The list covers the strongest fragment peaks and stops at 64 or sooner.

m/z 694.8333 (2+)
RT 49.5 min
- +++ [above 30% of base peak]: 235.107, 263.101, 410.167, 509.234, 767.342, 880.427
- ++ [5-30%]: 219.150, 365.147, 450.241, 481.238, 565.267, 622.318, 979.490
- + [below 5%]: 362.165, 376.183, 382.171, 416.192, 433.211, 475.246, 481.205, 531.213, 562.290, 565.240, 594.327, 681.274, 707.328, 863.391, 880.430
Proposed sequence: DFFVIAMDQFR (0.99)
Mods: none
Molecular formula: C65H93N15O17S
Precursor mass error: -5.3 ppm
Explained intensity: 80%
Bonds covered: 6 of 10
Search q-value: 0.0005
Fragment assignments: b(3) at 410.167; y(6) at 767.342; b(2) at 263.101; a(2) at 235.107; b(4) at 509.234; y(3) at 450.241; y(8) at 979.490; y(4) at 565.267; a(4) at 481.238; b(5) at 622.318; a(3) at 382.171; y(7)-NH3 at 863.391; y(3)-NH3 at 433.211; y(7) at 880.430

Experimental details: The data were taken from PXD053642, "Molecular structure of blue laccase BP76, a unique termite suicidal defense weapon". Sample origin: Neocapritermes taracua. The sample: material: purified blue laccase BP76 protein; extract: LysC and trypsin digest. Protein digestion was performed with trypsin. The data come from timsTOF SCP.